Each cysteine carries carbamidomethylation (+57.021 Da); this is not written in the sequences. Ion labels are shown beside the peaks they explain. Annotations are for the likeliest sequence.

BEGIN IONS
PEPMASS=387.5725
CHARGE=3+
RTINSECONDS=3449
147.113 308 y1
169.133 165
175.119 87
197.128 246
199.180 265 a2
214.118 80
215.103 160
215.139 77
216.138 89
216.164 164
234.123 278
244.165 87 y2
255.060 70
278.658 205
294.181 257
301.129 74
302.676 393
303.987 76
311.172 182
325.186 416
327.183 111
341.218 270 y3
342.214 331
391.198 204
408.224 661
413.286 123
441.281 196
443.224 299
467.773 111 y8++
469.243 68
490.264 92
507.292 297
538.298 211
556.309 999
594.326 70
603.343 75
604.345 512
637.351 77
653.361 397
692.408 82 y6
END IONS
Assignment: LLLETHLPPK, 90%
Modified residues: none | Theoretical neutral mass: 1159.6965 Da | Mass error: -0.7 ppm | Cleavages seen: 5 of 9 | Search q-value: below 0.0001 | Species: Bos taurus | Precursor neutral mass: 1159.696 Da | Residues whose order the peaks leave open: L3-E4, T5-L7

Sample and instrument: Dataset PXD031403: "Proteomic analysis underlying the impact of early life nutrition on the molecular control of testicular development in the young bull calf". The sample was obtained from Bos taurus. Experimental condition: material: testes parenchyma. The sample was digested using trypsin. Spectra were acquired by HCD fragmentation; the instrument was Q Exactive.